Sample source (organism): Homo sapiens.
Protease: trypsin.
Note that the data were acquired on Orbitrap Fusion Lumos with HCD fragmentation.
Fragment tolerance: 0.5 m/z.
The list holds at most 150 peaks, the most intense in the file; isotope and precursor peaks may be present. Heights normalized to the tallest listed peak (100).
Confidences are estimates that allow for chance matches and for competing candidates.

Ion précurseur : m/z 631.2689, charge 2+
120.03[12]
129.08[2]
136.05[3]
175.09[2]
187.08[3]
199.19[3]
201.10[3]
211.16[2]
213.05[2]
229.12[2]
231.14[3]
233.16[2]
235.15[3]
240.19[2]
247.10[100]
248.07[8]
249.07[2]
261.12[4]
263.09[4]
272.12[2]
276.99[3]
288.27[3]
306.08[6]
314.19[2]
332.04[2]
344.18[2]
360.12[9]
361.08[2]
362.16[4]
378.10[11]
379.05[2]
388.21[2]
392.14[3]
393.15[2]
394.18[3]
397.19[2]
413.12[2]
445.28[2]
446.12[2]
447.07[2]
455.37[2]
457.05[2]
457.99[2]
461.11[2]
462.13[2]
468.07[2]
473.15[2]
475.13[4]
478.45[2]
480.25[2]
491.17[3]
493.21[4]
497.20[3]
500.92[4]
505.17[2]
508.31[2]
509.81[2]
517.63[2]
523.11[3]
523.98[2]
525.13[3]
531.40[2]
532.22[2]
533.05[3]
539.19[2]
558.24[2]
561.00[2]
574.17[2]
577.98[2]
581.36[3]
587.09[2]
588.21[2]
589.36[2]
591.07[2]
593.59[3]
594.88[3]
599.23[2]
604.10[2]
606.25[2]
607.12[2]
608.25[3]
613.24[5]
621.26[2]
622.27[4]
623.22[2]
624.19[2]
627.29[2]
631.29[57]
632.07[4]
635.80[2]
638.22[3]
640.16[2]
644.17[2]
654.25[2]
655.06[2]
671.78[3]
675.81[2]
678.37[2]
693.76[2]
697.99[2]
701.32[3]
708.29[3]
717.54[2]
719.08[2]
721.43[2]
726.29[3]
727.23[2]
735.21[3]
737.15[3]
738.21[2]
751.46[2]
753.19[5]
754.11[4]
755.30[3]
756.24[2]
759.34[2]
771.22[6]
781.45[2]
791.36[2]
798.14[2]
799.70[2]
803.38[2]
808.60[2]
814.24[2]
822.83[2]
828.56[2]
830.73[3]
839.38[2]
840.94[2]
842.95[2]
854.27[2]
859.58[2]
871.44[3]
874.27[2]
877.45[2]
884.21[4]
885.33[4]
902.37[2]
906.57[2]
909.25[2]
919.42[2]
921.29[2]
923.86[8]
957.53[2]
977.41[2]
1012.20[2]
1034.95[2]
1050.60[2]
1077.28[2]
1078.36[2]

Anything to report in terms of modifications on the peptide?
No, none to report.

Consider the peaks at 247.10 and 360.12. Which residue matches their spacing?
The observed gap, 113.02, agrees with the residue mass of leucine or isoleucine (L/I), 113.08.

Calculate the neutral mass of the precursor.
The m/z less the proton mass (1.00728), all multiplied by 2, is 1260.523 Da.

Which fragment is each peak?
247.10 is y2, 360.12 is y3, 608.25 is y5, 263.09 is b2, 378.10 is b3, 525.13 is b4, 235.15 is a2, 497.20 is a4, 120.03 is immonium F, 361.08 is y3 13C, 379.05 is b3 13C

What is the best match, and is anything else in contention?
1) MMDFETFLPM - 0.99

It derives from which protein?
Myosin light chain 3 (MYL3, P08590), residues 108 to 117.

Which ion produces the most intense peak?
It is y2 at m/z 247.10: the last 2 residues (PM), charge 1+.